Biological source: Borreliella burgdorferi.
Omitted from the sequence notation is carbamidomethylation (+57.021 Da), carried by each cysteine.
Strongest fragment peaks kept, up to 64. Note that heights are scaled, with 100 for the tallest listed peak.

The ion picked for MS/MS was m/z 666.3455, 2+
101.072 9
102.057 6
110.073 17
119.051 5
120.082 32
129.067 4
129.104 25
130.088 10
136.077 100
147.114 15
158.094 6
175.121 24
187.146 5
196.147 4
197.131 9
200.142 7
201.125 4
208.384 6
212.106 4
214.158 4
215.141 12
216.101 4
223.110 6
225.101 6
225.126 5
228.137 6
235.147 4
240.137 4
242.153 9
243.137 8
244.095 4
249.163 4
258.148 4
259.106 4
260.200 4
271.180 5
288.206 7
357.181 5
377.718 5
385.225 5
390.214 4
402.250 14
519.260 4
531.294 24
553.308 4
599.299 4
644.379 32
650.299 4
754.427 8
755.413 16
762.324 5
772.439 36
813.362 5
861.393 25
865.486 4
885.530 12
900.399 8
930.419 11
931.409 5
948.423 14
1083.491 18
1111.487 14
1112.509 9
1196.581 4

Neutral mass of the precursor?
Subtract 1.00728 from the m/z and multiply the result by 2: 1330.676 Da.

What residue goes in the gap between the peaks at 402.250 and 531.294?
The distance between the peaks is 129.044, which fits the residue mass of glutamate (E), 129.043.

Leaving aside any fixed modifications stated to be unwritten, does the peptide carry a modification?
Yes: acetylation on the N-terminus.

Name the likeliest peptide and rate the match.
[+42.0106]-SNITETIENLR
Confidence in the match: 0.99
Alternative assignments: none

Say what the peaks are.
175.12,y1
288.21,y2
402.25,y3
531.29,y4
644.38,y5
244.10,b2
357.18,b3
158.09,y1-17
271.18,y2-17
385.23,y3-17
102.06,a1
216.10,a2

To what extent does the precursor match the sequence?
Against the calculated m/z of 666.3437, the error is +2.7 ppm.

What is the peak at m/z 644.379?
That peak, m/z 644.379, is y5: the last 5 residues (IENLR), charge 1+.

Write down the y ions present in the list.
y1, y2, y3, y4 and y5.

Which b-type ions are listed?
b2 and b3.